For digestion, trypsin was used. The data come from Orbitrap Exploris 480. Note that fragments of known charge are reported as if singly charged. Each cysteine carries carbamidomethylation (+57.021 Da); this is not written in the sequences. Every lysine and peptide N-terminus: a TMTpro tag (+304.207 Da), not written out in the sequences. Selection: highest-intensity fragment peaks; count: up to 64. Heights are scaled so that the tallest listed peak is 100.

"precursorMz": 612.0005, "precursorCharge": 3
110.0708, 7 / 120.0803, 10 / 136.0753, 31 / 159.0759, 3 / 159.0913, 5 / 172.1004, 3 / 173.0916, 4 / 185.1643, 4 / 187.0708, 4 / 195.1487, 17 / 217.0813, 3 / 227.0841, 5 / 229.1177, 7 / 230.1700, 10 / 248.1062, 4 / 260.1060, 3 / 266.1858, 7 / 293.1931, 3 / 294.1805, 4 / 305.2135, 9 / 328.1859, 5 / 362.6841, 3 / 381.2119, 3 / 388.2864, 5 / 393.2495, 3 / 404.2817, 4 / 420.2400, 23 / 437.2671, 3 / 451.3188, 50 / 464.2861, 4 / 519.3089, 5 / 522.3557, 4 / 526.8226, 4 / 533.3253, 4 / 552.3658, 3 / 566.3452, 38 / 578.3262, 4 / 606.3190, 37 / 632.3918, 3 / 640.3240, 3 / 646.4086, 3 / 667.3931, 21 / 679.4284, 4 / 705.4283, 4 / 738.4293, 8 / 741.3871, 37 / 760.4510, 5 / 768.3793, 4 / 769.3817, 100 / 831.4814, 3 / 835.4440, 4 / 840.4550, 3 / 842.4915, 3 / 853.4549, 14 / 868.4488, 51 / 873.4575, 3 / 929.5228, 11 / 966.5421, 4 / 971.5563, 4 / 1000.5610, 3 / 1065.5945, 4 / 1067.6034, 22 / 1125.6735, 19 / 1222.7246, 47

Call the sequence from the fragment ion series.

For the precursor at m/z 612.0005 in charge state 3+, the neutral mass is 1832.980 Da.

y series, C-terminal residue first, counted from water plus a proton (19.018):
y1 451.3188: +432.3010 = K(+304.21)
y2 566.3452: +115.0264 = D
y3 667.3931: +101.0479 = T
y4 738.4293: +71.0362 = A
y5 853.4549: +115.0256 = D
y6 966.5421: +113.0872 = L/I
How far from the last y ion to MH+? 867.44 = a gap, left open

b ladder, starting at 1.007 for a proton, read from the N-terminus:
b1 420.2400: +419.2327 = D with the terminal +304.21
b2 606.3190: +186.0790 = W
b3 769.3817: +163.0627 = Y
b4 868.4488: +99.0671 = V

The peptide comes out as DWYVIDATDK, calculated mass 1832.981 Da. The masses do not tell L from I, so that choice is not read from the ladders.

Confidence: confident
What each peak is: 136.08: Y immonium; 159.08: internal-DA-CO; 159.09: W immonium; 173.09: internal-AT; 187.07: internal-DA; 217.08: internal-TD; 229.12: internal-ID; 305.21: intact tag; 328.19: internal-VID; 420.24: b1; 451.32: y1; 566.35: y2; 578.33: a2; 606.32: b2; 667.39: y3; 738.43: y4; 741.39: a3; 769.38: b3; 835.44: y5-H2O; 840.46: a4; 853.45: y5; 868.45: b4; 966.54: y6